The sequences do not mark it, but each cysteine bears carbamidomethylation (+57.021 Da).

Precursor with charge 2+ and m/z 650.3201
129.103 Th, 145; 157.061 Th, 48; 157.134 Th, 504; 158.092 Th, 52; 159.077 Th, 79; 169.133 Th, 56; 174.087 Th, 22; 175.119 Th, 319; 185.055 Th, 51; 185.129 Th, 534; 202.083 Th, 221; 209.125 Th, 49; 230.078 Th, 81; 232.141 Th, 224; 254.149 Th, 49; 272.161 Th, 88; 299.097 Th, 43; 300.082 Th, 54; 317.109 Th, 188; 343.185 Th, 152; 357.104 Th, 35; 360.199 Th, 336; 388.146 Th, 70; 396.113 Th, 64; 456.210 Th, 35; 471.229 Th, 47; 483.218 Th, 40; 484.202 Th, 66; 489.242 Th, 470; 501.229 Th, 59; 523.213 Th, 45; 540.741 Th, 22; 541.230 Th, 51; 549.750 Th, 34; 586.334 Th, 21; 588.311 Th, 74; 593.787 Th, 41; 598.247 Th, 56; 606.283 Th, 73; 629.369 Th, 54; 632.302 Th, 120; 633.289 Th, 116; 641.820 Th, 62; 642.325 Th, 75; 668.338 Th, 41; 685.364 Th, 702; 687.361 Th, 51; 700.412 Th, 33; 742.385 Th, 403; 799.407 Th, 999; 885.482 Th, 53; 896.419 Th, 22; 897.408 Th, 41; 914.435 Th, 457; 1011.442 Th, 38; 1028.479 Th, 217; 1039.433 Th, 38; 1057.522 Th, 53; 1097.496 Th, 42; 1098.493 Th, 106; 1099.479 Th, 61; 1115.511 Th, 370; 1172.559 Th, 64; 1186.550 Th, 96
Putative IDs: {"LASNDGGPVEQGR": "99%"}
Mods: none
Chemical formula: C52H86N18O21
Theoretical neutral mass: 1298.6215 Da
Precursor mass error: +3.2 ppm
Intensity explained: 83%
Bond coverage: 12 of 12
Peaks accounted for: a2 (157.13); y1-NH3 (158.09); internal AS (159.08); internal SN-CO (174.09); y1 (175.12); b2 (185.13); internal SN (202.08); internal ND (230.08); y2 (232.14); b3-H2O (254.15); b3 (272.16); internal SND-H2O (299.10); internal SND (317.11); y6++ (343.19); y3 (360.20); internal ASND (388.15); y4-H2O (471.23); b5-H2O (483.22); b5-NH3 (484.20); y4 (489.24); b5 (501.23); b6-NH3 (541.23); y11-NH3++ (549.75); y5 (588.31); b7-NH3 (598.25); y6-NH3 (668.34); y6 (685.36); y7 (742.39); y8 (799.41); y9-H2O (896.42); y9-NH3 (897.41); y9 (914.44); y10-NH3 (1011.44); y10 (1028.48); y11-H2O (1097.50); y11-NH3 (1098.49); y11 (1115.51); y12 (1186.55)

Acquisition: Sampled organism(s): Burkholderia sp. H5.7(2011). Recorded for this sample: strain: SRS-46; genome: SAMN08567954; material: cells; treatment: untreated (no uranium); dose: 0 µM uranium; time: 1 day; medium: 4 M medium with 0.04% yeast extract. The peptides come from proteins digested with trypsin. The experiment used Q Exactive as its mass spectrometer.